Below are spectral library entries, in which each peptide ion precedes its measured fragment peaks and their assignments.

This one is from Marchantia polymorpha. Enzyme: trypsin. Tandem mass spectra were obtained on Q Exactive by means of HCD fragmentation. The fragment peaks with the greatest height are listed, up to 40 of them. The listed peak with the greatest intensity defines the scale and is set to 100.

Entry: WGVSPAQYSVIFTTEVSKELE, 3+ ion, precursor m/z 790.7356
102.06   25 (E immonium)
104.05   14
120.08   100 (F immonium)
129.10   48
130.05   27 (y1-H2O)
136.08   26 (Y immonium)
148.06   96 (y1)
159.09   22 (W immonium)
169.10   15 (internal-PA)
173.09   13
185.09   12 (internal-SP)
189.07   11
216.14   31 (internal-SK)
231.10   12 (internal-TE)
244.11   37 (b2)
261.14   29 (y2)
297.16   21 (internal-PAQ)
343.18   20 (b3)
412.20   15 (b4-H2O)
430.21   19 (b4)
444.24   11 (internal-EVSK)
479.73   11
518.28   25 (y4)
529.25   12
605.32   35 (y5)
646.32   11 (internal-PAQYSV)
704.38   31 (y6)
726.36   20 (b7)
775.38   14
833.43   18 (y7)
922.45   11
934.48   20 (y8)
935.47   11
976.45   11 (b9)
1035.54   24 (y9)
1036.52   13
1055.52   12 (b19++)
1058.50   12 (b10-NH3)
1075.52   24 (b10)
1188.61   26 (b11)
Probability: 0.99

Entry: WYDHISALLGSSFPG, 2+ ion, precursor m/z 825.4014
101.07   3
102.06   3
104.07   13
110.07   3 (H immonium)
120.08   32 (F immonium)
129.10   11
130.09   2
136.08   4 (Y immonium)
143.12   2 (internal-LG-CO)
147.11   3
155.08   2 (y2-H2O)
159.08   2
159.09   5 (W immonium)
171.11   4 (internal-LG)
173.09   100 (y2)
185.13   3 (internal-AL)
187.11   2
196.07   3
199.18   4 (internal-LL-CO)
201.12   3 (internal-IS)
227.18   3 (internal-LL)
229.16   4
240.14   5
259.17   33
309.16   3
320.16   8 (y3)
324.18   4
375.20   2
380.25   8
398.26   3
550.28   3 (b9++)
687.33   3 (a5)
715.31   6 (b5)
855.38   3 (b7-H2O)
873.40   6 (b7)
986.48   11 (b8)
1099.55   5 (b9)
1156.58   3 (b10)
1312.64   3 (b12-H2O)
1460.70   3
Probability: 0.99

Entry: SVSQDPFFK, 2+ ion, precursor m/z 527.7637
104.05   4
110.07   3
114.09   8
120.08   20 (F immonium)
129.10   11 (y1-H2O)
130.09   3 (y1-NH3)
132.10   2
133.09   2
136.08   4
143.12   4
147.11   5 (y1)
157.13   2
159.11   100 (a2)
171.11   2
175.12   6
185.13   4
185.17   3
187.11   24 (b2)
187.14   2
215.14   4
216.10   5 (internal-SQ)
221.10   5
233.15   7
245.13   5 (internal-PF)
247.08   3
249.10   37
249.12   3
267.15   10 (internal-FF-CO)
279.17   3
294.18   9 (y2)
295.15   5 (internal-FF)
331.12   5 (internal-SQD)
334.19   2
360.16   2 (internal-DPF)
362.18   14
538.30   29 (y4)
653.33   6 (y5)
722.31   3
781.39   2 (y6)
868.42   28 (y7)
Probability: 0.99

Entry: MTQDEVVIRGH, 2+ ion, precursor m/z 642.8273
101.07   59 (Q immonium)
102.06   17 (E immonium)
104.05   67 (M immonium)
110.07   19 (H immonium)
120.08   87
129.10   28
133.09   68
136.08   31
156.08   23 (y1)
160.08   35
175.12   25
177.11   16
187.11   18
199.18   28
205.10   27 (a2)
215.09   19 (b2-H2O)
230.12   18
233.10   43 (b2)
244.09   16
261.09   100
293.67   17
330.18   41
348.19   16
369.20   30 (y3)
374.18   53
482.28   45 (y4)
489.28   16
517.78   26 (y9-H2O++)
518.27   26 (y9-NH3++)
530.33   30
581.35   64 (y5)
586.33   77
587.32   41
631.32   19
674.83   18
680.43   54 (y6)
798.40   48
809.46   26 (y7)
924.49   57 (y8)
1052.54   24 (y9)
Probability: 0.90

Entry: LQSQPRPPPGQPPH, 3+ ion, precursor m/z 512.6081
101.07   9 (Q immonium)
110.07   10 (H immonium)
131.12   46
143.12   5
156.08   44 (y1)
157.10   5
187.11   47
195.11   5 (internal-PP)
208.10   9
213.12   4
216.10   11 (internal-QS)
225.12   20 (b2-NH3)
228.13   48
235.12   5 (y2-H2O)
242.15   34 (b2)
253.13   21 (y2)
254.16   10 (internal-PR)
279.13   8
299.21   18
327.20   15
350.18   100 (y3)
413.71   4 (y8++)
468.91   6
469.25   15 (internal-SQPR)
473.25   4
521.78   5
540.29   21 (y10++)
580.29   5
604.32   5 (y11++)
632.32   5 (y6)
639.33   5 (y12-NH3++)
647.84   42 (y12++)
703.35   11 (y13-NH3++)
711.87   6 (y13++)
730.40   12
826.42   10 (y8)
917.50   12
945.49   38
1056.53   8
1073.55   8
Probability: 0.99